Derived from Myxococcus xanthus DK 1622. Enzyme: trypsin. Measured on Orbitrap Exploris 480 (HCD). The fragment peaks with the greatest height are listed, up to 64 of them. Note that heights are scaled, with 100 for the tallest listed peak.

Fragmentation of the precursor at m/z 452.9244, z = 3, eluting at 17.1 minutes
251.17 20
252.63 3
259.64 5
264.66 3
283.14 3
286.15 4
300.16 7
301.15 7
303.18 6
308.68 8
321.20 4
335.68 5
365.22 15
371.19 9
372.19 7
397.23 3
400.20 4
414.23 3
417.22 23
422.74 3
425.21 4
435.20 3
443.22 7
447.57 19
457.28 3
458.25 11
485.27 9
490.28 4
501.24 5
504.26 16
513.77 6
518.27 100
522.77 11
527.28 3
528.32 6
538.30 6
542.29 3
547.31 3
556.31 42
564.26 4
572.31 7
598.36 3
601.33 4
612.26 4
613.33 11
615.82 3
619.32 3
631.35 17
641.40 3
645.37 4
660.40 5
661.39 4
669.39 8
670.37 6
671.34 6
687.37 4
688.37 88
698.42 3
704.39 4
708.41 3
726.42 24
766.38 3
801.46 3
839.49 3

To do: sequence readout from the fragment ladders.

Precursor: m/z 452.9244; charge: 3+; neutral mass: 1355.751 Da.

y ladder as read from the C-terminus, with water plus a proton (19.018) as the base:
y2 303.18: +284.16 = maybe Q + R; order not shown
y3 417.22: +114.04 = N
y4 518.27: +101.05 = T
y5 631.35: +113.08 = L/I
y6 688.37: +57.02 = G
y7 801.46: +113.09 = L/I
Gap from the last y ion to MH+: 555.30 = a gap, not read here

From the N-terminus, the b series, with one proton (1.007) as its origin:
b? 301.15: +300.14 = a gap, not read here
b? 414.23: +113.08 = L/I
b? 485.27: +71.04 = A
b? 556.31: +71.04 = A
b? 669.39: +113.08 = L/I
b? 726.42: +57.03 = G

What the steps support is [300.14]LAALGLTN[284.16]; they leave the rest open. Each L may be isoleucine.

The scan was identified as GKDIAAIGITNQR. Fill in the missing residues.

The gap of 300.14 is GKD, calculated 300.143.
The gap of 284.16 is QR, calculated 284.160.
The peptide's calculated mass is 1355.752 Da.

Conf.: confident
Peaks accounted for: 303.18 is y2 | 417.22 is y3 | 518.27 is y4 | 259.64 is y4^2 | 631.35 is y5 | 688.37 is y6 | 801.46 is y7 | 301.15 is b3 | 414.23 is b4 | 485.27 is b5 | 556.31 is b6 | 669.39 is b7 | 726.42 is b8 | 286.15 is y2-NH3 | 400.20 is y3-NH3 | 501.24 is y4-NH3 | 670.37 is y6-H2O | 671.34 is y6-NH3 | 335.68 is y6-H2O^2 | 283.14 is b3-H2O | 538.30 is b6-H2O | 708.41 is b8-H2O | 457.28 is a5 | 641.40 is a7 | 698.42 is a8 | 300.16 is int(DIA) | 371.19 is int(DIAA)